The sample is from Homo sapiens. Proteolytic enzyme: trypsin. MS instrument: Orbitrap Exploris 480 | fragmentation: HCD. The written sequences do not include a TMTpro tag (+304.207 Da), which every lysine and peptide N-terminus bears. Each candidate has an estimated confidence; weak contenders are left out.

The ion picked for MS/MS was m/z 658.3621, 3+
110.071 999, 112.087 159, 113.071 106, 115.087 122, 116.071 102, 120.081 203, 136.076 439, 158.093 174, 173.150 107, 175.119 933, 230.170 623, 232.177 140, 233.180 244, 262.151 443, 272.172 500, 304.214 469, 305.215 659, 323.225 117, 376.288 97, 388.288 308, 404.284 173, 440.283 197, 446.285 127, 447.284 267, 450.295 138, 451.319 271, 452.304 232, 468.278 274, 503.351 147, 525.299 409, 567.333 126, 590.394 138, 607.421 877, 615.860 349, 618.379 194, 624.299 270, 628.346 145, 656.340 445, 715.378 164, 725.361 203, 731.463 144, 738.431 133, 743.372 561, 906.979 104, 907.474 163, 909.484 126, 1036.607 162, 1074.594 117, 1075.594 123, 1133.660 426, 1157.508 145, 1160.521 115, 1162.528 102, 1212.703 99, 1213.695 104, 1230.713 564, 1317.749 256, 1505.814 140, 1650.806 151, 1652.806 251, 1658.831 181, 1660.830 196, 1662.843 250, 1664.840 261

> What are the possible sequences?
{"YGMSPPGSVADKR": "secure"}

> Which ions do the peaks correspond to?
175.119 is y1; 607.421 is y2; 305.215 is tag ion; 1230.713 is y9; 743.372 is b4; 304.214 is y2²⁺; 656.340 is b3; 136.076 is immonium Y; 1133.660 is y8; 525.299 is b2; 615.860 is y9²⁺; 468.278 is b1; 1317.749 is y10; 725.361 is b4-H2O; 440.283 is a1; 158.093 is y1-NH3; 715.378 is a4; 1036.607 is y7; 112.087 is immonium R-NH3; 628.346 is a3; 1505.814 is y12; 590.394 is y2-NH3; 567.333 is y8²⁺; 1213.695 is y9-NH3; 1212.703 is y9-H2O

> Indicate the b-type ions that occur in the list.
b1, b2, b3 and b4.

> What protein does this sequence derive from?
Large ribosomal subunit protein uL24m (MRPL24, Q96A35), residues 21 to 33.

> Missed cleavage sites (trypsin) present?
1 in total, after K12.